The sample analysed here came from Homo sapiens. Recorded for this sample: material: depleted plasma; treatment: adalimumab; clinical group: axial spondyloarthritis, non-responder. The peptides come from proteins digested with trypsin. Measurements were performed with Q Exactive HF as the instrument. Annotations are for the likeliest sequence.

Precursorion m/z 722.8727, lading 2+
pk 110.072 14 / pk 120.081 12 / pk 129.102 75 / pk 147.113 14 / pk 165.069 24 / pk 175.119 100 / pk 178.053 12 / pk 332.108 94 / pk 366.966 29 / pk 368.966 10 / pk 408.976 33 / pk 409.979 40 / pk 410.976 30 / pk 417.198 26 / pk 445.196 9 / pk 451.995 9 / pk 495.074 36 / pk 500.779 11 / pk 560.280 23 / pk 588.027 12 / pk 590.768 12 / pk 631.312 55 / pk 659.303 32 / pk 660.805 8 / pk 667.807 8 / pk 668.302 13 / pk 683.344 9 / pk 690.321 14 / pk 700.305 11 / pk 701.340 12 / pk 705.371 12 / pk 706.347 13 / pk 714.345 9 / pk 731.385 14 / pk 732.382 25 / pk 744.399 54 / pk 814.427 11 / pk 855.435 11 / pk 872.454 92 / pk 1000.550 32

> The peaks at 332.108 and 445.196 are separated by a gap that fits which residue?
The gap amounts to 113.088; the matching residue is leucine or isoleucine (L/I) at residue mass 113.084.

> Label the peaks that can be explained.
175.119 (y1 +R), 560.280 (y5), 631.312 (y6 +A), 744.399 (y7 +L), 872.454 (y8 +Q), 1000.550 (y9 +K), 500.779 (y9^2), 332.108 (b3 +TDD), 445.196 (b4 +L), 701.340 (b6 +KQ), 814.427 (b7 +L), 855.435 (y8-NH3), 417.198 (a4)

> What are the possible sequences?
TDDLKQLANGVDR
Posterior probability: 99%
Lower-ranked matches: nothing close

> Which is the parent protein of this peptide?
Complement C3 (C3, P01024), residues 1415 to 1427.

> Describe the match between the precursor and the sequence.
Compared with the calculated m/z (722.8732), the error amounts to -0.6 ppm.

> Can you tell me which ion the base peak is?
The signal at m/z 175.119 is annotated y1: the last residue (R), charge 1+.